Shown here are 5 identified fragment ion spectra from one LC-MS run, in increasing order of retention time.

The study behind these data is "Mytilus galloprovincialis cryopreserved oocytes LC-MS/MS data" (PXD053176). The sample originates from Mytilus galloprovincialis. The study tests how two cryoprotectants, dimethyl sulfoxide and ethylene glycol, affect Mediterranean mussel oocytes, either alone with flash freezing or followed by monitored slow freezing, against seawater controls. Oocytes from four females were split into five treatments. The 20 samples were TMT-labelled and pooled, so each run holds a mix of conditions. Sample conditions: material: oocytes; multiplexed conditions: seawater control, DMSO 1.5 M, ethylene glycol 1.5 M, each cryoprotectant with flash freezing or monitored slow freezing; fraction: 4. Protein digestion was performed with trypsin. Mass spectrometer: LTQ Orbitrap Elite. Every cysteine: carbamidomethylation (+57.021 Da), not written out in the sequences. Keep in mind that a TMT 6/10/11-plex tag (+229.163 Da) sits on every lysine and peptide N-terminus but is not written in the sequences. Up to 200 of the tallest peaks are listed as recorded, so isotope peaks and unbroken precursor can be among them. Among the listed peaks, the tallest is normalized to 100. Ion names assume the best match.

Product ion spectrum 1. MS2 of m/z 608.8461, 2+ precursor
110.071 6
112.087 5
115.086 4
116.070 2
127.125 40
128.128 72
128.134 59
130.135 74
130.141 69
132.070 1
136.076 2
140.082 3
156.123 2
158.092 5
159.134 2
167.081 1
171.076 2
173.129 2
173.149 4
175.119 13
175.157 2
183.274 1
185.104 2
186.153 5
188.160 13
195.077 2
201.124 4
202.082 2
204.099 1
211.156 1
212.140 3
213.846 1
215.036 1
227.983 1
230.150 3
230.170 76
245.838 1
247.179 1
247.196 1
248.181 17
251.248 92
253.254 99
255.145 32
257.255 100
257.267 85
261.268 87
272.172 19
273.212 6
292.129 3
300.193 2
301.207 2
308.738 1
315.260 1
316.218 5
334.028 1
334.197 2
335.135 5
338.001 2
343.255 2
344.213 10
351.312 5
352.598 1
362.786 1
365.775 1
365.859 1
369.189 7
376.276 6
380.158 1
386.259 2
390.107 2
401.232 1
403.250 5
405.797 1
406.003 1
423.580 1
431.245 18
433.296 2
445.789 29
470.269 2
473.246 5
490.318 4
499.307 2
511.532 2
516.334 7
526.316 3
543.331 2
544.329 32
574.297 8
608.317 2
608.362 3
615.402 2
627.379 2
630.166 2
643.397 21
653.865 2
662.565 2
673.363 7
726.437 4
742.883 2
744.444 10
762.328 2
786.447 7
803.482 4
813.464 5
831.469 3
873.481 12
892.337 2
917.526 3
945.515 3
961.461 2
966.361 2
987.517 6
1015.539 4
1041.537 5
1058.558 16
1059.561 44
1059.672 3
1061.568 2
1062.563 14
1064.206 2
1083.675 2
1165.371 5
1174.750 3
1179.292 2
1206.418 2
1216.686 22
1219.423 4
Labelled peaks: y1 = 175.12 | y2 = 272.17 | y4 = 473.25 | y5 = 574.30 | y6 = 673.36 | y7 = 786.45 | y8 = 873.48 | b1 = 344.21 | b2 = 431.25 | b3 = 544.33 | b4 = 643.40 | b5 = 744.44 | b6 = 831.47 | b7 = 945.52 | y1-NH3 = 158.09 | y2-NH3 = 255.15 | y3-NH3 = 369.19 | b3-H2O = 526.32 | b5-H2O = 726.44 | b6-H2O = 813.46 | a1 = 316.22 | a2 = 403.25 | a3 = 516.33 | a4 = 615.40 | a6 = 803.48 | a7 = 917.53 | parent = 1216.69 | SLV internal = 300.19 | Imm-R-NH3 = 112.09 | cleaved tag = 230.17 | reporter = 127.13 | reporter = 128.13 | reporter = 128.13 | reporter = 130.14 | reporter = 130.14
Putative peptide: NSLVTSNPR
Reliability: 99%
Mods: only the fixed ones
Neutral mass: 1215.678 Da

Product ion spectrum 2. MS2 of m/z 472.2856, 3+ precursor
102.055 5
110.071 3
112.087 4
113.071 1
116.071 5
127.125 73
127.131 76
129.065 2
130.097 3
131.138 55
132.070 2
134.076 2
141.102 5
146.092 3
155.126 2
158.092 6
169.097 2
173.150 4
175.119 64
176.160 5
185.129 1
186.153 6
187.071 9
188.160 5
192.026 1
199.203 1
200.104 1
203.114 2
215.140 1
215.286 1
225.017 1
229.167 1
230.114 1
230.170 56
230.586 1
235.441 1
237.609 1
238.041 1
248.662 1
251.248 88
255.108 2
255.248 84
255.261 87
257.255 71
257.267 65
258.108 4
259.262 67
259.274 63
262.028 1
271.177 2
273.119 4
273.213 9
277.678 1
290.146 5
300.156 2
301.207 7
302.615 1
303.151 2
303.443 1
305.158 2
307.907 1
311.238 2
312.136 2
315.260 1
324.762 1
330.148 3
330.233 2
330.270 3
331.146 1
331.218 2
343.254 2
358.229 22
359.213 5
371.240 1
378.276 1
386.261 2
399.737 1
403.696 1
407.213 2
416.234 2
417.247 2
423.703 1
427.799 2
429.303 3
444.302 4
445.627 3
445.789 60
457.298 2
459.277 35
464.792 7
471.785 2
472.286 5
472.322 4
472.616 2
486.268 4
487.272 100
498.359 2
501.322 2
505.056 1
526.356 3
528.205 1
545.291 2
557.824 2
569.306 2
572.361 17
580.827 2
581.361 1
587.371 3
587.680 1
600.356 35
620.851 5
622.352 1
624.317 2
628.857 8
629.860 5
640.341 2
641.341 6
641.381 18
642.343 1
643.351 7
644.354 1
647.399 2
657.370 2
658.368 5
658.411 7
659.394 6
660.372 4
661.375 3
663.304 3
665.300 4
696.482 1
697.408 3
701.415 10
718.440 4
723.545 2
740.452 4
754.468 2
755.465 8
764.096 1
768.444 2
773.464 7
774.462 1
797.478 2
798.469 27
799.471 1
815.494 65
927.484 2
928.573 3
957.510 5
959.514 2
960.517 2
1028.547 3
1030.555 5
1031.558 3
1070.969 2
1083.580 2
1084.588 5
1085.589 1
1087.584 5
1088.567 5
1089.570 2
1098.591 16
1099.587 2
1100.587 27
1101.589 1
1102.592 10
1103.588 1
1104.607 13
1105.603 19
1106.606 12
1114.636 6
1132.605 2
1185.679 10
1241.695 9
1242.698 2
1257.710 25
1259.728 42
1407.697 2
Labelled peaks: y1 = 175.12 | y2 = 290.15 | y3 = 647.40 | y4 = 718.44 | y5 = 815.49 | y6 = 928.57 | y6++ = 464.79 | y8 = 1114.64 | y8++ = 557.82 | b1 = 301.21 | b2 = 358.23 | b3 = 487.27 | b4 = 600.36 | b5 = 697.41 | b6 = 768.44 | y1-NH3 = 158.09 | y2-NH3 = 273.12 | y4-NH3 = 701.42 | y5-H2O = 797.48 | y5-NH3 = 798.47 | y5-NH3++ = 399.74 | a1 = 273.21 | a2 = 330.23 | a3 = 459.28 | a4 = 572.36 | a6 = 740.45 | parent+++ = 472.29 | GEI internal = 300.16 | PAK internal = 526.36 | PAKD internal = 641.38 | Imm-E = 102.06 | Imm-R-NH3 = 112.09 | cleaved tag = 230.17 | reporter = 127.13 | reporter = 127.13 | reporter = 131.14 | parent+++ isotope = 472.62 | y5-NH3 isotope = 799.47
Putative peptide: AGEIPAKDR
Reliability: 99%
Mods: only the fixed ones
Neutral mass: 1413.835 Da

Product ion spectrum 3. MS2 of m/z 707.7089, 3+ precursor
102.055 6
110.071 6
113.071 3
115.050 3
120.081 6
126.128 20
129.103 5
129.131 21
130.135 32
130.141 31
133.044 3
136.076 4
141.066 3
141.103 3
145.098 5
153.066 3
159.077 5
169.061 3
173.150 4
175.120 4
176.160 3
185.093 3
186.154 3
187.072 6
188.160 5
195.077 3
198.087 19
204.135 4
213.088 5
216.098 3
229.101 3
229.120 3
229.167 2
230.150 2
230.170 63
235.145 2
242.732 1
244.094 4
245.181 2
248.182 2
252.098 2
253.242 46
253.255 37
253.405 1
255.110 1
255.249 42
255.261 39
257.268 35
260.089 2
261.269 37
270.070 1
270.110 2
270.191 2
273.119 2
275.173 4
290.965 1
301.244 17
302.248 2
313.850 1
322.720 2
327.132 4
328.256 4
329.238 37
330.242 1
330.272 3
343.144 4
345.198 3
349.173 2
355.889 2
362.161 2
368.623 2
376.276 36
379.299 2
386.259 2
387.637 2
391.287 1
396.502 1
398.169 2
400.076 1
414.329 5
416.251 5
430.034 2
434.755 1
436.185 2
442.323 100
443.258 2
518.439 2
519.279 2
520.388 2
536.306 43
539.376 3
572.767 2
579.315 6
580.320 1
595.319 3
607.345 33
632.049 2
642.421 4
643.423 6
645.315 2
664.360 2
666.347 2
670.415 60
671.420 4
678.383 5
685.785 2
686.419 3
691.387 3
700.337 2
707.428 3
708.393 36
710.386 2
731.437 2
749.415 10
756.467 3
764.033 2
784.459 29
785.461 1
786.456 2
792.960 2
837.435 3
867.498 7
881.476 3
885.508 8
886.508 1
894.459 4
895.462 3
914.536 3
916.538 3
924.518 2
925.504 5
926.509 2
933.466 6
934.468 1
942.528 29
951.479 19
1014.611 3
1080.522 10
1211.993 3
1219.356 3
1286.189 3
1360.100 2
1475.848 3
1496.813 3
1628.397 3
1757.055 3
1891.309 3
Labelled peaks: y1 = 376.28 | y2 = 536.31 | y3 = 607.35 | y5 = 837.44 | y6 = 894.46 | y7 = 951.48 | y8 = 1080.52 | b1 = 329.24 | b2 = 442.32 | b3 = 539.38 | b4 = 670.42 | b5 = 784.46 | b6 = 885.51 | b7 = 942.53 | y2-NH3 = 519.28 | y7-H2O = 933.47 | b6-H2O = 867.50 | b7-H2O = 924.52 | b7-NH3 = 925.50 | a1 = 301.24 | a2 = 414.33 | a4 = 642.42 | a5 = 756.47 | a7 = 914.54 | GG internal = 115.05 | TG-H2O internal = 141.07 | TG internal = 159.08 | EG-H2O internal = 169.06 | EG internal = 187.07 | NT-H2O internal = 198.09 | NT internal = 216.10 | PM internal = 229.10 | VE internal = 229.12 | EGG internal = 244.09 | NTG-H2O internal = 255.11 | NTG internal = 273.12 | PMN internal = 343.14 | Imm-E = 102.06 | Imm-C(cam) = 133.04 | cleaved tag = 230.17 | reporter = 126.13 | reporter = 129.13 | reporter = 130.14 | reporter = 130.14 | a1 isotope = 302.25 | b1 isotope = 330.24 | b4 isotope = 671.42 | b5 isotope = 785.46 | b6 isotope = 886.51 | y6 isotope = 895.46 | b7-NH3 isotope = 926.51 | y7-H2O isotope = 934.47
Putative peptide: VLPMNTGVEGGETACK
Reliability: 99%
Mods: only the fixed ones
Neutral mass: 2120.105 Da

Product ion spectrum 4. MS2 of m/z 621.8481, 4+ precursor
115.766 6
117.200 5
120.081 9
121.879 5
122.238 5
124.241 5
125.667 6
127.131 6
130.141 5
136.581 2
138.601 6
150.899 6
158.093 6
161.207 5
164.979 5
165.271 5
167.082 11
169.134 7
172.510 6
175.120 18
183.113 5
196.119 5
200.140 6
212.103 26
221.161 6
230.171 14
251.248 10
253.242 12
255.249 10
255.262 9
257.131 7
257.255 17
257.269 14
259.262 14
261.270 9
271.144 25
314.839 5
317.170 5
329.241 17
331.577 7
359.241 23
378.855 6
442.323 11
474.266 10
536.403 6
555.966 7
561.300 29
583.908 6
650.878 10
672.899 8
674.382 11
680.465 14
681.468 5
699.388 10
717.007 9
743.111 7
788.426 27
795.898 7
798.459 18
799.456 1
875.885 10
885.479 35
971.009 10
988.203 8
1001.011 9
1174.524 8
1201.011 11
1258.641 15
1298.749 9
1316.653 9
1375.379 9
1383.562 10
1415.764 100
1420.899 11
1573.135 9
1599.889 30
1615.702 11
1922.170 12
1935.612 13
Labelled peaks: y1 = 175.12 | y3 = 359.24 | y4 = 474.27 | y5 = 561.30 | y6 = 674.38 | y7 = 788.43 | y8 = 885.48 | b1 = 329.24 | b2 = 442.32 | b9++ = 650.88 | b10 = 1415.76 | b12 = 1599.89 | y1-NH3 = 158.09 | b4-NH3 = 680.47 | b10-H2O++ = 699.39 | cleaved tag = 230.17 | reporter = 127.13 | reporter = 130.14 | b4-NH3 isotope = 681.47
Putative peptide: VIVRPVYEDDLAPNISDALR
Reliability: 99%
Mods: only the fixed ones
Neutral mass: 2483.363 Da

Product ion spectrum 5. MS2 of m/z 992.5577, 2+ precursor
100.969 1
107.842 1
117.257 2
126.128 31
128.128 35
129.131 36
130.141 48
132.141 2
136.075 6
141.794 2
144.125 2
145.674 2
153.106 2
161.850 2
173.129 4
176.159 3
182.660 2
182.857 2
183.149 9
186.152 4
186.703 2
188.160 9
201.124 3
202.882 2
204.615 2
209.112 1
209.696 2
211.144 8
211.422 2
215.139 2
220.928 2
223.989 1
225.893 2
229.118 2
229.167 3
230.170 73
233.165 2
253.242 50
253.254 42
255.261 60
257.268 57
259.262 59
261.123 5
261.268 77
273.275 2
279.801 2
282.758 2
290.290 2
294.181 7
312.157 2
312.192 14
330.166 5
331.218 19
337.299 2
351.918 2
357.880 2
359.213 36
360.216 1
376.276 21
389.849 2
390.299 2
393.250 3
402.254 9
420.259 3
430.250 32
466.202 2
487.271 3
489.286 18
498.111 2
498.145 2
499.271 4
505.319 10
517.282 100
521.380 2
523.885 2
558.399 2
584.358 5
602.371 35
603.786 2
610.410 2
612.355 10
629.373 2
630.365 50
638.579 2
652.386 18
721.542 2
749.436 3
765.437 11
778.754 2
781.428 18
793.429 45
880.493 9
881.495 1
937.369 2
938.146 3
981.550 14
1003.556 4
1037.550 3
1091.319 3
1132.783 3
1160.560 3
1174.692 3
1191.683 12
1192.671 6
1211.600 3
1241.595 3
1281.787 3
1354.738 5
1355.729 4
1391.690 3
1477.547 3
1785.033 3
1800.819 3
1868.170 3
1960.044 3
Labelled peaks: y1 = 376.28 | y2 = 505.32 | y3 = 652.39 | y4 = 781.43 | y5 = 880.49 | y6 = 981.55 | y8 = 1191.68 | y9 = 1354.74 | b1 = 359.21 | b2 = 430.25 | b3 = 517.28 | b4 = 630.37 | b5 = 793.43 | b3-H2O = 499.27 | b4-H2O = 612.36 | a1 = 331.22 | a2 = 402.25 | a3 = 489.29 | a4 = 602.37 | a5 = 765.44 | PIT-H2O internal = 294.18 | TVE-H2O internal = 312.16 | PIT internal = 312.19 | TVE internal = 330.17 | Imm-Y = 136.08 | cleaved tag = 230.17 | reporter = 126.13 | reporter = 128.13 | reporter = 129.13 | reporter = 130.14 | b1 isotope = 360.22 | y5 isotope = 881.50
Putative peptide: EASIYPITVEFEK
Reliability: 99%
Mods: only the fixed ones
Neutral mass: 1983.101 Da